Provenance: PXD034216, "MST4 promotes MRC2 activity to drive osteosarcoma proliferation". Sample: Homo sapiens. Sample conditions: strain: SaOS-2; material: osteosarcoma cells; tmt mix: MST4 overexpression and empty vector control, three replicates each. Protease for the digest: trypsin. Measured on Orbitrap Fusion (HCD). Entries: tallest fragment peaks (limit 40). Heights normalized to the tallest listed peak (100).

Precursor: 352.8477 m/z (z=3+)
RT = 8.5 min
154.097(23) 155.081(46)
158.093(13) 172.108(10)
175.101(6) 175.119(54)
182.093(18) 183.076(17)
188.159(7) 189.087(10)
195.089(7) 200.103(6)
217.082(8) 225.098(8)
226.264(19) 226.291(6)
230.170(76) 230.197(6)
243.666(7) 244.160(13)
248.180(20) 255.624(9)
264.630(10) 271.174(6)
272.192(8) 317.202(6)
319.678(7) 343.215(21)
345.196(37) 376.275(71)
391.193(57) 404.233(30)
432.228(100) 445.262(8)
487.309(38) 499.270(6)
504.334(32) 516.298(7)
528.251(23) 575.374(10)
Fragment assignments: 175.12 -> y1; 391.19 -> y3; 528.25 -> y4; 264.63 -> y4 2+; 345.20 -> b1; 432.23 -> b2; 158.09 -> y1-NH3; 255.62 -> y4-H2O 2+; 317.20 -> a1; 404.23 -> a2; 230.17 -> tag ion
Peptide candidates:
1. [+229.1629]-DSPHSER - 0.99
Intensity explained: 48%; Backbone bonds with an ion: 5 of 6; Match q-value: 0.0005; Order not shown by the fragments: S5-E6